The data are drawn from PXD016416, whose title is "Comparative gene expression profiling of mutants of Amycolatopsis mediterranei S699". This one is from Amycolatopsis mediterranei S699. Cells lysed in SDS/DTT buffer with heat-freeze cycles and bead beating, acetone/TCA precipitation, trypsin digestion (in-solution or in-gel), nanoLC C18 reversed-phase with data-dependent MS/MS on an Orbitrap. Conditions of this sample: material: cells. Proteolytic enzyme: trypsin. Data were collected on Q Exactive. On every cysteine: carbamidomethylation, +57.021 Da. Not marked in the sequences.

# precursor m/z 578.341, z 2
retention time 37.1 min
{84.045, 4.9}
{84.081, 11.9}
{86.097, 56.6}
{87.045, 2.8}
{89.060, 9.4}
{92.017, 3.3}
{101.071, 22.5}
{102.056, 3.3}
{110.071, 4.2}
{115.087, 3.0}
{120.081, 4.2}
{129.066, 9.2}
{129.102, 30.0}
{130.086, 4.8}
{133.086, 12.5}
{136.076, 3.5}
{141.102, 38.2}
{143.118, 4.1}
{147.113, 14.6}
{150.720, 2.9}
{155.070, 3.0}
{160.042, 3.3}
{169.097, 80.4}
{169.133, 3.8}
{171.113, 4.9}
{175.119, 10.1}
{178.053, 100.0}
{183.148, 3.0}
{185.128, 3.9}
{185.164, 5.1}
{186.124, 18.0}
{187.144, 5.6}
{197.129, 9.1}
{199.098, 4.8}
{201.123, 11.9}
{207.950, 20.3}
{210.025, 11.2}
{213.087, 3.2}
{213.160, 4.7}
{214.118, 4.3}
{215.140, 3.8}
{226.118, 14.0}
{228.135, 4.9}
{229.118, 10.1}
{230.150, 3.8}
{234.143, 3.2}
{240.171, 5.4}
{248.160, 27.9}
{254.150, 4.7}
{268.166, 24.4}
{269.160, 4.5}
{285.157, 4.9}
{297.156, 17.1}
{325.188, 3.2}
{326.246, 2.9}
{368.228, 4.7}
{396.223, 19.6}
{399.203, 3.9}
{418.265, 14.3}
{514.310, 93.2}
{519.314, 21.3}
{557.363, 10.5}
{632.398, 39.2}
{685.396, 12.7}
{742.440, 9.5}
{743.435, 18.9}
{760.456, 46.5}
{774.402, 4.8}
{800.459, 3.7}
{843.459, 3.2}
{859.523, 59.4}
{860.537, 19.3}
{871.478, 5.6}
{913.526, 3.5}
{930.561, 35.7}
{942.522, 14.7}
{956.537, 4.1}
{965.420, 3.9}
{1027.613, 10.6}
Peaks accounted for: 84.045 (immonium Q-NH3), 84.081 (immonium K-NH3), 86.097 (immonium L/I), 101.071 (a2), 129.066 (b2), 129.102 (y1-H2O), 130.086 (y1-NH3), 141.102 (int. AP-CO), 143.118 (int. AV-CO), 147.113 (y1), 169.097 (int. AP), 171.113 (int. AV), 187.144 (int. LT-CO), 197.129 (int. LT-H2O), 215.140 (int. LT), 226.118 (b3), 228.135 (int. VQ), 230.150 (y2-H2O), 248.160 (y2), 268.166 (int. PAV), 269.160 (a4), 297.156 (b4), 368.228 (a5), 396.223 (b5), 418.265 (y4), 514.310 (y10²⁺), 519.314 (y5), 632.398 (y6), 742.440 (y7-H2O), 743.435 (y7-NH3), 760.456 (y7), 859.523 (y8), 913.526 (y9-NH3), 930.561 (y9), 1027.613 (y10)
Candidate: GAPAVQLTGITK [99%]
Mods: none; Molecular formula: C51H90N14O16; Share of listed intensity explained: 67%; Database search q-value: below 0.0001; From protein: Sugar ABC transporter ATPase (RAM_04370, A0A9R0NRN0); Residues: 15-26; Observed mass: 1154.667 Da; Stretches of unproven order: G1-A2, G9-I10